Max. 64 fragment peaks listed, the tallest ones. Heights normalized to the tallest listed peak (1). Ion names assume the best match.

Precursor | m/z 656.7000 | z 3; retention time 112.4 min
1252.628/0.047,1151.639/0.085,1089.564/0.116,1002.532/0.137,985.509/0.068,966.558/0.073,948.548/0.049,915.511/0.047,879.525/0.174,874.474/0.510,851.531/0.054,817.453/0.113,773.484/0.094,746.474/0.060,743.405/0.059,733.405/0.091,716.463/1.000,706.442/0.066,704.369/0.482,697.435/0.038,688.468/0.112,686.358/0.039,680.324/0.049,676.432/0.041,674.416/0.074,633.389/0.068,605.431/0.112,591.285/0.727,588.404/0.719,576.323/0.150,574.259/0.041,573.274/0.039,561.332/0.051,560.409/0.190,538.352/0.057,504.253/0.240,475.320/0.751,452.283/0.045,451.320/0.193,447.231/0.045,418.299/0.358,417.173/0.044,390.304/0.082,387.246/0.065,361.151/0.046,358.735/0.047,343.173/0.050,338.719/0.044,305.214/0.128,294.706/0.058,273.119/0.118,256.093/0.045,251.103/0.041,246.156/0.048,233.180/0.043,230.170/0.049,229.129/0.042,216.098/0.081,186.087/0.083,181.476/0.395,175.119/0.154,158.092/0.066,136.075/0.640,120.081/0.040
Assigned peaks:
- immonium Y, 136.075
- y1-NH3, 158.092
- y1, 175.119
- int QG, 186.087
- int SQ, 216.098
- y2-NH3, 229.129
- y2, 246.156
- int YS, 251.103
- int SQG, 273.119
- cleaved tag, 305.214
- y3-NH3, 343.173
- a1, 390.304
- b1, 418.299
- y4, 447.231
- b2, 475.320
- y5, 504.253
- a3, 560.409
- y6-H2O, 573.274
- y6-NH3, 574.259
- b3, 588.404
- y6, 591.285
- y7-H2O, 686.358
- a4, 688.468
- y7, 704.369
- b4, 716.463
- y8, 817.453
- a5, 851.531
- y9, 874.474
- b5, 879.525
- b6-H2O, 948.548
- b6, 966.558
- y10-NH3, 985.509
- y10, 1002.532
- y11, 1089.564
- b8, 1151.639
- y12, 1252.628
Shortlist:
1) [TMTpro]-LGLQYSQGLISGSNAR (prob. 0.99)
Modified residues: a TMTpro tag on the N-terminus
Molecular formula: C79[13C]7H143N23[15N]2O27
Mass error: +1.1 ppm
Matched intensity: 78%
Cleavages seen: 14 of 15
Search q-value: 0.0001

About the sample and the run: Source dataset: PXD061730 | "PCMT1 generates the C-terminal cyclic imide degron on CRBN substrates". The study covers Homo sapiens and Mus musculus. The sample: run type: fraction series; material: hippocampus; tmt channels: wild type and Crbn knockout mice (4 each); fraction: 7. The protease used was trypsin. Which instrument and fragmentation? Orbitrap Eclipse and HCD.